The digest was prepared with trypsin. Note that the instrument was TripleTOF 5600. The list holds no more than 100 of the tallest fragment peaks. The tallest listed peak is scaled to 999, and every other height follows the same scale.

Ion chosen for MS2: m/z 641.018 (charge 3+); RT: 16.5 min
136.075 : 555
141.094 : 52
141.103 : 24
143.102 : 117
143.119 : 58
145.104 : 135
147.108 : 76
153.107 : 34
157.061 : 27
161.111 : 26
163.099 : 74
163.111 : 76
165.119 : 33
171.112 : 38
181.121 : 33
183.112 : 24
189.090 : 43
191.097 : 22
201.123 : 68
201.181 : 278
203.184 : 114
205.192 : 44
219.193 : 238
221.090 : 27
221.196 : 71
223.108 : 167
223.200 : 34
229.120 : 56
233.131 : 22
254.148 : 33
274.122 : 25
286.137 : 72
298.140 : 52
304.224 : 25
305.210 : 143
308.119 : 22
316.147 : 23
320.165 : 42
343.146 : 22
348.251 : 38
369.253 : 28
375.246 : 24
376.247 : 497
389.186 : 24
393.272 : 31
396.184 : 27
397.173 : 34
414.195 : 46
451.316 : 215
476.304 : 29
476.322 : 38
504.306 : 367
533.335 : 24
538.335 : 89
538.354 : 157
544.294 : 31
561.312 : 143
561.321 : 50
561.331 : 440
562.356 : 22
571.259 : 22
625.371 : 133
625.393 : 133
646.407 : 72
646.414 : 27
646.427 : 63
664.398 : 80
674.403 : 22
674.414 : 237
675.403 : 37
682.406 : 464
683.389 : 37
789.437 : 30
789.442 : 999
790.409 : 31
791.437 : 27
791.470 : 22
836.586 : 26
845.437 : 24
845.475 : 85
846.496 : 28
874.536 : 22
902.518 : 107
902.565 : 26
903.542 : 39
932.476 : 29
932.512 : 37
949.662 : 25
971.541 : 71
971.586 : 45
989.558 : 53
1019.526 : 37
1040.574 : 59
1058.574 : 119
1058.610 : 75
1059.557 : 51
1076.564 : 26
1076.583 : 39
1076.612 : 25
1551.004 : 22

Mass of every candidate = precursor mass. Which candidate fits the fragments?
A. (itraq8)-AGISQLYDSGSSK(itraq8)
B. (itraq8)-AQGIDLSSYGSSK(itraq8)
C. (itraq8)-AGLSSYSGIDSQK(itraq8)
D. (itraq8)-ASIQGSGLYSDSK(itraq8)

B, peptide (itraq8)-AQGIDLSSYGSSK(itraq8). The matched b and y ions number 6 for A, 15 for B, 2 for C and 3 for D.

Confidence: 99%
Fragment ions: 451.316 (y1) | 538.354 (y2) | 625.393 (y3) | 682.406 (y4) | 845.475 (y5) | 932.512 (y6) | 1019.526 (y7) | 376.247 (b1) | 504.306 (b2) | 561.331 (b3) | 674.414 (b4) | 789.442 (b5) | 902.518 (b6) | 989.558 (b7) | 1076.583 (b8) | 664.398 (y4-H2O) | 544.294 (b3-NH3) | 971.541 (b7-H2O) | 1058.574 (b8-H2O) | 1059.557 (b8-NH3) | 348.251 (a1) | 476.322 (a2) | 533.335 (a3) | 874.536 (a6) | 143.119 (internal GI-CO) | 171.112 (internal GI) | 183.112 (internal LS-H2O) | 201.123 (internal LS) | 221.090 (internal YG) | 229.120 (internal ID) | 136.075 (imm. Y)